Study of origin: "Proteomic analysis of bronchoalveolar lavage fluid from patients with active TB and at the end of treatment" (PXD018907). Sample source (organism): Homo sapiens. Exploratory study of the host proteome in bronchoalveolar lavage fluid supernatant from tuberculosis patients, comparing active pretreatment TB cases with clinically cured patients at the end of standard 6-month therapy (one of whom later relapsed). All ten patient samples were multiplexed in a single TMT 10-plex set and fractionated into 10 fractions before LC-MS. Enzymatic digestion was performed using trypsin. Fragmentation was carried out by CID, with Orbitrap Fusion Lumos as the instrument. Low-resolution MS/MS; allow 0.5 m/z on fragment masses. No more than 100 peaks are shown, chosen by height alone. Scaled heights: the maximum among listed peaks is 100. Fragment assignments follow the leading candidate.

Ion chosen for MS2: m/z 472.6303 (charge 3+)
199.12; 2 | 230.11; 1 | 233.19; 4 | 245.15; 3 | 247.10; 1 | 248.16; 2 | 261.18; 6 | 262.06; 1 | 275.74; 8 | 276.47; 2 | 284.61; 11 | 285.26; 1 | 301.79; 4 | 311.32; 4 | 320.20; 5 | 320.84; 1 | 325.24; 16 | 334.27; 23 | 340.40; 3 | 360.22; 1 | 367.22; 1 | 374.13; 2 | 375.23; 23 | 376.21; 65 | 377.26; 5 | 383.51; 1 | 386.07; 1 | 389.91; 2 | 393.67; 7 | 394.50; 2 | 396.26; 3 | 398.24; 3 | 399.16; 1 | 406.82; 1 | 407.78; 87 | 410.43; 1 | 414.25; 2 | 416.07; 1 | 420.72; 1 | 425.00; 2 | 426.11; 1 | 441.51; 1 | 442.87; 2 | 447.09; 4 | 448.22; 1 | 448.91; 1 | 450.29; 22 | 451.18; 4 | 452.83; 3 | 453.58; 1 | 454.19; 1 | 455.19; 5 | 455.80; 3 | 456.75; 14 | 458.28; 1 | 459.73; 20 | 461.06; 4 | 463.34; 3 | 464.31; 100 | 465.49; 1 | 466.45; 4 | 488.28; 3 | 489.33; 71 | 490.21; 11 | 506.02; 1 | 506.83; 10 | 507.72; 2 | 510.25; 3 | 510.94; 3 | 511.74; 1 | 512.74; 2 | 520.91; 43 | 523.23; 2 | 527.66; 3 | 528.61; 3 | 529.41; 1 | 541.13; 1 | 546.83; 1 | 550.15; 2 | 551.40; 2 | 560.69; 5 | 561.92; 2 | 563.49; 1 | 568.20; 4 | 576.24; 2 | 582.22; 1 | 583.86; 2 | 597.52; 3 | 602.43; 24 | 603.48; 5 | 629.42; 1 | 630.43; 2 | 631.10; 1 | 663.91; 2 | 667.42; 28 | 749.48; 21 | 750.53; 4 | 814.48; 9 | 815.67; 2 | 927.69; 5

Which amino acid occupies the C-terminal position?
K = lysine.

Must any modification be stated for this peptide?
Yes, specifically a TMT 6/10/11-plex tag on the N-terminus and a TMT 6/10/11-plex tag on K8.

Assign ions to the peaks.
y1 +K(tmt) at 376.21; y2 +I at 489.33; y3 +L at 602.43; y4 +F at 749.48; y4^2+ at 375.23; b3 +(tmt)-HNS at 568.20; b3^2+ at 284.61; b4 +V at 667.42; b4^2+ at 334.27; b5 +F at 814.48; b5^2+ at 407.78; b6^2+ +L at 464.31; b7^2+ +I at 520.91; b2-18 at 463.34; b3-18^2+ at 275.74; b4-18^2+ at 325.24; y6-17^2+ or y6-18^2+ at 459.73; y1 isotope at 377.26; y2 isotope at 490.21; y3 isotope at 603.48; y4 isotope at 750.53; b5 isotope at 815.67

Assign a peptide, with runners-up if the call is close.
(tmt)-HNSVFLIK(tmt) (confidence 99%)

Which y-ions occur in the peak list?
y1, y2, y3 and y4.

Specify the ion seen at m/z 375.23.
m/z 375.23 is due to y4^2+, that is, the last 4 residues (FLIK), charge 2+.

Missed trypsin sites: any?
No, none.

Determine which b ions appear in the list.
b3, b4, b5, b6 and b7.